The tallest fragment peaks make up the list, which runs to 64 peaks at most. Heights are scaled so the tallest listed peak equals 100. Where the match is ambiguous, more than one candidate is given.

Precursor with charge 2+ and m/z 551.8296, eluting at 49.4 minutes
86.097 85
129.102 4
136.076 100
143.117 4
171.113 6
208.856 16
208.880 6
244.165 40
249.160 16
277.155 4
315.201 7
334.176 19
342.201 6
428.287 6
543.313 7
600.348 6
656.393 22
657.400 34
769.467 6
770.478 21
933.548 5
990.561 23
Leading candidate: LGYLLDLAPK
Conf.: 99%
Mods: none
Precursor mass error: +1.1 ppm
Matched intensity: 75%
From protein: DNA-directed RNA polymerase subunit beta' (rpoC, A0A9R0U633)
Residues: 114-123
Observed mass: 1101.645 Da
Annotation: 86.097 -> imm(L/I); 129.102 -> y1-H2O; 136.076 -> imm(Y); 143.117 -> a2; 171.113 -> b2; 244.165 -> y2; 249.160 -> internal YL-CO; 277.155 -> internal YL; 315.201 -> y3; 334.176 -> b3; 342.201 -> internal LLD; 428.287 -> y4; 543.313 -> y5; 656.393 -> y6; 769.467 -> y7

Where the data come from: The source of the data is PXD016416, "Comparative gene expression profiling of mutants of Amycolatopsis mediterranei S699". Organism: Amycolatopsis mediterranei S699. Digestion: trypsin. Spectra from Q Exactive.